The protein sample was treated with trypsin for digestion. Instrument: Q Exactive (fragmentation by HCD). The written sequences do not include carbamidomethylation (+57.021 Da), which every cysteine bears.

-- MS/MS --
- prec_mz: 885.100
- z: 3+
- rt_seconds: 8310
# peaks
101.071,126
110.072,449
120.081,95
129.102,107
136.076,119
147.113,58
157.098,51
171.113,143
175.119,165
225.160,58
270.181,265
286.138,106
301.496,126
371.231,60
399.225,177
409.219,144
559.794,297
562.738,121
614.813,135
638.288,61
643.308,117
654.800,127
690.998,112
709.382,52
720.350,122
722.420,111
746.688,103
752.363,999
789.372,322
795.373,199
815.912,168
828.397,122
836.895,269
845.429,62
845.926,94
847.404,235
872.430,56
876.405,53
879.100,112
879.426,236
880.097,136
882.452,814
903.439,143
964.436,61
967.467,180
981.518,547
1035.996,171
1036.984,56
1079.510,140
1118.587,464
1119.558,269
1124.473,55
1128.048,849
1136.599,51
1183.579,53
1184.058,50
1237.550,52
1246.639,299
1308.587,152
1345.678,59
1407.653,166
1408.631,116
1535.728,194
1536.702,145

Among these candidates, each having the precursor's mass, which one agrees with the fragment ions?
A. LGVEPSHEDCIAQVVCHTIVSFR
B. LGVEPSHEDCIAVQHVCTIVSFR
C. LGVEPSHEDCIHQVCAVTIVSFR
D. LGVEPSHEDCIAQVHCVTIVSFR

Which one? B, LGVEPSHEDCIAVQHVCTIVSFR. b and y ion matches: 21 for A, 25 for B, 15 for C and 23 for D.

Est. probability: 0.99
What each peak is: 101.071 immonium Q | 110.072 immonium H | 120.081 immonium F | 129.102 int. GV-CO | 157.098 int. GV | 171.113 b2 | 175.119 y1 | 270.181 b3 | 286.138 int. GVE | 371.231 a4 | 399.225 b4 | 409.219 y3 | 559.794 y9++ | 562.738 b10++ | 614.813 y10-H2O++ | 654.800 b12++ | 722.420 y6 | 795.373 y20+++ | 828.397 y21+++ | 836.895 b15++ | 845.429 y14++ | 845.926 y14++ M+1 | 847.404 y22+++ | 879.100 precursor-H2O+++ | 879.426 precursor-NH3+++ | 882.452 y7 | 964.436 b9 | 967.467 y16++ | 981.518 y8 | 1035.996 y17++ | 1079.510 y18++ | 1118.587 y9 | 1124.473 b10 | 1128.048 y19++ | 1184.058 y20-NH3++ | 1237.550 b11 | 1246.639 y10 | 1308.587 b12 | 1407.653 b13 | 1535.728 b14